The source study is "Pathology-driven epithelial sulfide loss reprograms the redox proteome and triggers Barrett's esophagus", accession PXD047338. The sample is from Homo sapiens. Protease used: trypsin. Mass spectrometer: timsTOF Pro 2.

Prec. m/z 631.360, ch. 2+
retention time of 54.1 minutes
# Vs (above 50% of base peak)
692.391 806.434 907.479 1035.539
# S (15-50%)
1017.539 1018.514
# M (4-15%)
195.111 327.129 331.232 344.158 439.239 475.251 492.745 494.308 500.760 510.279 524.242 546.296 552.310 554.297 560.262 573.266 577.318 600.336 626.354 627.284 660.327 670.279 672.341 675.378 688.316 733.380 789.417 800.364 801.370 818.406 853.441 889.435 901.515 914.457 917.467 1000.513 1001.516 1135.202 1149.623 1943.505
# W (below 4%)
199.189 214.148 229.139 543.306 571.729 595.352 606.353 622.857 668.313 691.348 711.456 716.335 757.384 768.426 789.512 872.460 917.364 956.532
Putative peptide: LLQTNPTYLAK
Reliability: 99%
Not ruled out: -
Theoretical neutral mass: 1260.7078 Da; Explained intensity: 56%; Bonds covered: 6 of 10; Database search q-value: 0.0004; Precursor neutral mass: 1260.705 Da; Specificity: one end was not made by the enzyme; Order not fixed by the main ion series: P6-T7, L9-K11
What each peak is:
| m/z | ion |
|---|---|
| 692.391 | y6+ |
| 907.479 | y8+ |
| 806.434 | y7+ |
| 1035.539 | y9+ |
| 1017.539 | y9-H2O+ |
| 1018.514 | y9-NH3+ |
| 331.232 | y3+ |
| 475.251 | internal PTYL |
| 914.457 | b8-NH3+ |
| 552.310 | b5-H2O+ |
| 789.417 | y7-NH3+ |
| 768.426 | b7+ |